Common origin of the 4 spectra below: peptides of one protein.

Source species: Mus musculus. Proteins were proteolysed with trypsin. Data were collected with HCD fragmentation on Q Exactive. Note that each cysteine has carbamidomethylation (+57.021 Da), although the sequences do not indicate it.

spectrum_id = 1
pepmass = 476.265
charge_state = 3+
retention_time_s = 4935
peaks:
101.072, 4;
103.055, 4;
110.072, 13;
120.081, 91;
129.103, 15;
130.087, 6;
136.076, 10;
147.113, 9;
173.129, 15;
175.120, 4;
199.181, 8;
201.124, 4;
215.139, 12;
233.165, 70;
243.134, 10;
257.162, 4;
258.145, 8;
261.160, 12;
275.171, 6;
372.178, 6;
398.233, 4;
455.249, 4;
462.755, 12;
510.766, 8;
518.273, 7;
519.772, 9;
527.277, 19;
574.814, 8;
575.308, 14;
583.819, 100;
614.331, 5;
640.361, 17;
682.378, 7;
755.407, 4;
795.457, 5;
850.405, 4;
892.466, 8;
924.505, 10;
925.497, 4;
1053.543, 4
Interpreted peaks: y1 +K = 147.113 | y2 +Q = 275.171 | y5 +NRH = 682.378 | y6 +I = 795.457 | y6++ = 398.233 | y7 +E = 924.505 | y7++ = 462.755 | y8 +E = 1053.543 | y8++ = 527.277 | y9++ +L = 583.819 | y10++ +I = 640.361 | b2 +FI = 261.160 | y1-H2O = 129.103 | y1-NH3 = 130.087 | y2-H2O = 257.162 | y2-NH3 = 258.145 | y8-H2O++ = 518.273 | y9-H2O++ = 574.814 | y9-NH3++ = 575.308 | a2 = 233.165 | internal LE-CO = 215.139 | internal LE = 243.134 | internal LEE = 372.178 | Imm-Q = 101.072 | Imm-H = 110.072 | Imm-F = 120.081
Candidates, best first: {"FILEEINRHQK": 0.99}

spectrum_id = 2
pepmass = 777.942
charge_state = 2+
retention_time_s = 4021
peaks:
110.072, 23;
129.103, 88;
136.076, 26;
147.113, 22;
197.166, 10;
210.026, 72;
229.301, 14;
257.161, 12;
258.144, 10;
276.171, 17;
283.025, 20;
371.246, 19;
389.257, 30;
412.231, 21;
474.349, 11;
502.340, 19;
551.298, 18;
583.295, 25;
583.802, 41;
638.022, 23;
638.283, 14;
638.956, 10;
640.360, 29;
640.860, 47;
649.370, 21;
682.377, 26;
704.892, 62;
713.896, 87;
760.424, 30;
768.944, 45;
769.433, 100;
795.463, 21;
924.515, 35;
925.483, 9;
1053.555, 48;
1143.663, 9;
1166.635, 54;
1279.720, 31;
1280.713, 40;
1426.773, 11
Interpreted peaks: y1 +K = 147.113 | y3 +HQ = 412.231 | y5 +NR = 682.377 | y6 +I = 795.463 | y7 +E = 924.515 | y8 +E = 1053.555 | y9 +L = 1166.635 | y10 +I = 1279.720 | y10++ = 640.360 | y11 +F = 1426.773 | y11++ = 713.896 | b2 +KF = 276.171 | b3 +I = 389.257 | b4 +L = 502.340 | b6 +EE = 760.424 | b9 +INR = 1143.663 | b10 +H = 1280.713 | b10++ = 640.860 | b11++ +Q = 704.892 | y1-H2O = 129.103 | y2-H2O = 257.161 | y2-NH3 = 258.144 | y4-NH3 = 551.298 | b3-H2O = 371.246 | a4 = 474.349 | parent-H2O++ = 768.944 | parent-NH3++ = 769.433 | Imm-H = 110.072
Candidates, best first: {"KFILEEINRHQK": 0.99}

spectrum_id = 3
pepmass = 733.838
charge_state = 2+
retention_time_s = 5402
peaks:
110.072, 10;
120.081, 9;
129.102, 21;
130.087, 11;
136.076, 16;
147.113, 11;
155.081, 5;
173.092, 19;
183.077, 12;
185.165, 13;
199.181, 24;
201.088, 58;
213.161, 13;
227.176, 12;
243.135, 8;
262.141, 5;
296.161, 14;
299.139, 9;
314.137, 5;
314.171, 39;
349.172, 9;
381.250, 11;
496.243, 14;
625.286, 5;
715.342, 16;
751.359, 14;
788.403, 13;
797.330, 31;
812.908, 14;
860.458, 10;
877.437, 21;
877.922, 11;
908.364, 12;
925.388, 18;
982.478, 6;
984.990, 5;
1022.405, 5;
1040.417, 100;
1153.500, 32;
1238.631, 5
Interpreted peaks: y1 +K = 147.113 | y2 +D = 262.141 | y3 +S = 349.172 | y4 +F = 496.243 | y5 +E = 625.286 | y7 +GD = 797.330 | y8 +Q = 925.388 | y9 +D = 1040.417 | y10 +I = 1153.500 | b2 +EA = 201.088 | b3 +L = 314.171 | y1-H2O = 129.102 | y1-NH3 = 130.087 | y8-NH3 = 908.364 | y9-H2O = 1022.405 | b2-H2O = 183.077 | b3-H2O = 296.161 | a2 = 173.092 | internal LI-CO = 199.181 | internal LI = 227.176 | Imm-F = 120.081
Candidates, best first: {"EALIDQGDEFSDK": 0.99}

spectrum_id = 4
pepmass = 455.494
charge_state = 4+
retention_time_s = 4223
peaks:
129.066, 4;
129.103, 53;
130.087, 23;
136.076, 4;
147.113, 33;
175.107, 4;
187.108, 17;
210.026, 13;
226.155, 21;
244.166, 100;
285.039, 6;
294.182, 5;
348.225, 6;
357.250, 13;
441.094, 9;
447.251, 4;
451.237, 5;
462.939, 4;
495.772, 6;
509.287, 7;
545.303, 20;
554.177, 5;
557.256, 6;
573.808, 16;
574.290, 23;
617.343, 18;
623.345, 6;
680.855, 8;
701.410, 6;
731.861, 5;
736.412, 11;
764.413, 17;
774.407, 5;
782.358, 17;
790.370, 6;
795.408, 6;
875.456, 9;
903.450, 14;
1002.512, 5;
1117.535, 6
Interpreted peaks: y1 +K = 147.113 | y2 +P = 244.166 | y3 +I = 357.250 | y8++ = 509.287 | y9++ +E = 573.808 | y10++ +V = 623.345 | y11++ +D = 680.855 | y13++ +TQ = 795.408 | b5 = 574.290 | b12++ = 731.861 | y1-H2O = 129.103 | y1-NH3 = 130.087 | y2-H2O = 226.155 | b5-NH3 = 557.256 | parent-NH3++++ = 451.237 | Imm-Y = 136.076
Candidates, best first: {"KTTQDVEFRGYHIPK": 0.99}

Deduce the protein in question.
Cytochrome P450 2C70 (Cyp2c70, Q91W64).

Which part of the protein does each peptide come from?
EALIDQGDEFSDK (85-97), KFILEEINRHQK (241-252), FILEEINRHQK (242-252), KTTQDVEFRGYHIPK (368-382).

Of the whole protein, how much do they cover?
They cover 8% of the protein, 40 of its 489 residues.